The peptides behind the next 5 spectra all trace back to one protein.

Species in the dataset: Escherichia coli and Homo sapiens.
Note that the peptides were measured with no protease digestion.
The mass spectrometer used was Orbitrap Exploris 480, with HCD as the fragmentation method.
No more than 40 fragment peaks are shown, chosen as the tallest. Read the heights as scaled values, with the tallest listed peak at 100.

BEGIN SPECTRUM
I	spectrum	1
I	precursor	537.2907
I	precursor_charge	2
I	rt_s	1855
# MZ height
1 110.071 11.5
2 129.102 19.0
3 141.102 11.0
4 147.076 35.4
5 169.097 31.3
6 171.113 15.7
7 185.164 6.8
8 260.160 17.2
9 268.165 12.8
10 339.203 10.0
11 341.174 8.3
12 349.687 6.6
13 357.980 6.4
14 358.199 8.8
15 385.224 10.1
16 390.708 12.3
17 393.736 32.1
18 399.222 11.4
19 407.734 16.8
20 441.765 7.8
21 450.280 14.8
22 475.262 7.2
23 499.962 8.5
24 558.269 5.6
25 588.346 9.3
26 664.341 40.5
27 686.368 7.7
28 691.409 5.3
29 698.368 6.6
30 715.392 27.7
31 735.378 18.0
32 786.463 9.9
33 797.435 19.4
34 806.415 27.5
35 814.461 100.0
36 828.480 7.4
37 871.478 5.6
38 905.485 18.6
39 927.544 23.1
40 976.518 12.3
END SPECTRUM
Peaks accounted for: 664.341 is y6, 735.378 is y7 +A, 806.415 is y8 +A, 905.485 is y9 +V, 976.518 is y10 +A, 169.097 is b2 +PA, 268.165 is b3 +V, 339.203 is b4 +A, 141.102 is a2
Sequence: PAVAAPAYSRA 99%
Further peaks fit a co-eluting peptide: KKLNCQVIGA, charge 2, m/z 537.31; its peaks: 147.076 is y2, 260.160 is y3, 715.392 is b6, 814.461 is b7, 927.544 is b8

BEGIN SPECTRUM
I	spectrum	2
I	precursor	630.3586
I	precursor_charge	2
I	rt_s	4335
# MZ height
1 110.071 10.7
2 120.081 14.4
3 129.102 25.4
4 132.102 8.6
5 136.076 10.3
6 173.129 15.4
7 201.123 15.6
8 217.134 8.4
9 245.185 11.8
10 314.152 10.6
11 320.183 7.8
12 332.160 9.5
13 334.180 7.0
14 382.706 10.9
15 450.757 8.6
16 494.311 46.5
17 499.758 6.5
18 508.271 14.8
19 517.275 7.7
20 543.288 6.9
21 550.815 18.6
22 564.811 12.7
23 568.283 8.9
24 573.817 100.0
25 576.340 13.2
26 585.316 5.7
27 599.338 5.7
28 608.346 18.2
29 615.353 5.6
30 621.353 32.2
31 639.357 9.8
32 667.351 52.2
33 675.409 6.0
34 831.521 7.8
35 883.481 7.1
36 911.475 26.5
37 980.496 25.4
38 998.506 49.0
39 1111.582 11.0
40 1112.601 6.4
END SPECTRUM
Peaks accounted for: 132.102 is y1 +L, 245.185 is y2 +L, 576.340 is y5 +PFS, 675.409 is y6 +V, 831.521 is y7 +R, 494.311 is y8++ +R, 585.316 is b4, 508.271 is b8++, 564.811 is b9++ +L, 568.283 is b4-NH3, 667.351 is b5-NH3, 334.180 is b5-NH3++, 382.706 is b6-NH3++, 911.475 is b7-NH3, 998.506 is b8-NH3, 499.758 is b8-NH3++, 1111.582 is b9-NH3, 621.353 is p-H2O++, 173.129 is internal SL-CO, 201.123 is internal SL, 314.152 is internal PFS-H2O, 332.160 is internal PFS, 120.081 is imm F
Sequence: (ac)-TERRVPFSLL 99%

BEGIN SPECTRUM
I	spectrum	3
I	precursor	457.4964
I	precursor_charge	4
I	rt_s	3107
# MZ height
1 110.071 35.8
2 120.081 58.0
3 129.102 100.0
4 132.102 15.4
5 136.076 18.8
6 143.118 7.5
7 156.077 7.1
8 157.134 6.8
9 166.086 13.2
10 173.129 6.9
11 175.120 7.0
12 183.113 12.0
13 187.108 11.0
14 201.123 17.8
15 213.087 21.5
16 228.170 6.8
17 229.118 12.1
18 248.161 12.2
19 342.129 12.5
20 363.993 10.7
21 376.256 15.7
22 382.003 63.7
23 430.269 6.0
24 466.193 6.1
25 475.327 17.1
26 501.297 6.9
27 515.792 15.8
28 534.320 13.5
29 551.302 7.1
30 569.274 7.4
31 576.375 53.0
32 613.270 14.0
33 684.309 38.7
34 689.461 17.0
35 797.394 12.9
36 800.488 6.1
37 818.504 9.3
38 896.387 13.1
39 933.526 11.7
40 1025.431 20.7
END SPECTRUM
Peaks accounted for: 248.161 is y2 +TK, 376.256 is y3 +K, 475.327 is y4 +V, 576.375 is y5 +T, 689.461 is y6 +L, 818.504 is y7 +E, 933.526 is y8 +D, 515.792 is y9++ +P, 551.302 is y10++ +A, 229.118 is b2 +LD, 797.394 is b7, 129.102 is y1-H2O, 800.488 is y7-H2O, 201.123 is a2, 213.087 is internal PD, 228.170 is internal VK, 342.129 is internal PDE, 430.269 is internal TVKT, 110.071 is imm H, 120.081 is imm F
Sequence: LDVNHFAPDELTVKTK 99%

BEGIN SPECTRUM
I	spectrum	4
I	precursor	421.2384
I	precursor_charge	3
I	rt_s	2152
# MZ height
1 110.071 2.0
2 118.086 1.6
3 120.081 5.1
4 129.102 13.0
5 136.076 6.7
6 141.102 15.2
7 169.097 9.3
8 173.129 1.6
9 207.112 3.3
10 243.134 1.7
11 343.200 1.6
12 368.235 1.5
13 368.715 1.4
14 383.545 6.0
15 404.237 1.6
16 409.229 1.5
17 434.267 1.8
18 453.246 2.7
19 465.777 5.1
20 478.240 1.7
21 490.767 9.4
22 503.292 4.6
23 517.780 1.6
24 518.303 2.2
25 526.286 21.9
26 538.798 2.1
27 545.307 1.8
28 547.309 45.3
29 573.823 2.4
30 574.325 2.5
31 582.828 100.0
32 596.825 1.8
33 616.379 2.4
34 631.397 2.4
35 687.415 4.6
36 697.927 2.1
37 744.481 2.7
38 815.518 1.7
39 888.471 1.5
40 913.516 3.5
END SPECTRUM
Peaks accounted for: 503.292 is y4, 616.379 is y5 +L, 687.415 is y6 +A, 465.777 is y8++ +SR, 547.309 is y9++ +Y, 582.828 is y10++ +A, 169.097 is b2 +PA, 243.134 is y2-NH3, 913.516 is y8-NH3, 538.798 is y9-NH3++, 573.823 is y10-H2O++, 141.102 is a2, 478.240 is internal AYSR, 136.076 is imm Y, 574.325 is y10-H2O++ isotope
Sequence: PAYSRALSRQL 99%

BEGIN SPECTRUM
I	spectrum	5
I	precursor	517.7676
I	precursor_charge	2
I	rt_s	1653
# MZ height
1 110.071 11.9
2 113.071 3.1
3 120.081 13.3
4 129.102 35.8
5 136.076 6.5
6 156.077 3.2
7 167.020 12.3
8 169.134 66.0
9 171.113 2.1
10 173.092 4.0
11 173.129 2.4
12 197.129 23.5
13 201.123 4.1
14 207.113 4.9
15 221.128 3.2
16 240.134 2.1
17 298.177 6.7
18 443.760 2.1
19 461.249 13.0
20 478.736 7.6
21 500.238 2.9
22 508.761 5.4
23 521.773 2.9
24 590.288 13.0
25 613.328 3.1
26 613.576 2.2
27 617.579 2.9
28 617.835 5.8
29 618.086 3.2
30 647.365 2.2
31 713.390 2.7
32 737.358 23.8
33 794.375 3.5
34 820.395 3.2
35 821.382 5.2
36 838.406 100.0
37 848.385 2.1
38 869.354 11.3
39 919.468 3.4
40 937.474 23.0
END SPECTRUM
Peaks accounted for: 461.249 is y4, 590.288 is y5 +E, 737.358 is y6 +F, 838.406 is y7 +T, 937.474 is y8 +V, 197.129 is b2 +PV, 298.177 is b3 +T, 820.395 is y7-H2O, 821.382 is y7-NH3, 919.468 is y8-H2O, 169.134 is a2, 508.761 is p-H2O++, 173.129 is internal VT-CO, 201.123 is internal VT, 120.081 is imm F
Sequence: PVTFESRAQ 99%

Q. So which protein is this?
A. Heat shock protein beta-1 (HSPB1, P04792, Homo sapiens).

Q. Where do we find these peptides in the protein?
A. TERRVPFSLL (2-11), PAVAAPAYSRA (66-76), PAYSRALSRQL (71-81), LDVNHFAPDELTVKTK (99-114), PVTFESRAQ (182-190).

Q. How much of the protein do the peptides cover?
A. 25% (51 of 205 residues).